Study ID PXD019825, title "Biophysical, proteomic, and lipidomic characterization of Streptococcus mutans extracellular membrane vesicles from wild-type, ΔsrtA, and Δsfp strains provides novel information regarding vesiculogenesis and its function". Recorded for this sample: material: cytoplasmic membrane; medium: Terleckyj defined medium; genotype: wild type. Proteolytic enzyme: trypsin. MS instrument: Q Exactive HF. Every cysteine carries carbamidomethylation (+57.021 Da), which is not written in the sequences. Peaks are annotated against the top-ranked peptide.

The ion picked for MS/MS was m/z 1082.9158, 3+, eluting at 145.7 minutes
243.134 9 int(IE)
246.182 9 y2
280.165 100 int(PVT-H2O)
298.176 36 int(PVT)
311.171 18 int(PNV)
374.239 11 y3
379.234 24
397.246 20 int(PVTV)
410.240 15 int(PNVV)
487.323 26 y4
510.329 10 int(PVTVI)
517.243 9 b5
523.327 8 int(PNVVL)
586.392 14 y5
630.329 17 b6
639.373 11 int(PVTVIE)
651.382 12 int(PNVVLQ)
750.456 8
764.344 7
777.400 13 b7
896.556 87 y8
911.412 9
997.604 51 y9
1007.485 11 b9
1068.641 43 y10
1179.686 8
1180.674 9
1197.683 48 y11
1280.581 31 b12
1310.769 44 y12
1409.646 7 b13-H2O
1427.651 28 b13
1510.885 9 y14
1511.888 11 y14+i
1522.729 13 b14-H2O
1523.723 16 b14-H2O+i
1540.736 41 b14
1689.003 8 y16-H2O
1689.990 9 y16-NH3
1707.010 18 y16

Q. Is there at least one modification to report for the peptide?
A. No.

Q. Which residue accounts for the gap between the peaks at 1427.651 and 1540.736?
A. Spacing 113.085 -> leucine or isoleucine (L/I), residue mass 113.084.

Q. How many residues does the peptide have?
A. The peptide has 30 residues.

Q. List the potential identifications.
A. VGMTQIFTESGEFIPVTVIEATPNVVLQVK
Match confidence: near certain

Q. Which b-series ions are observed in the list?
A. b5, b6, b7, b9, b12, b13 and b14.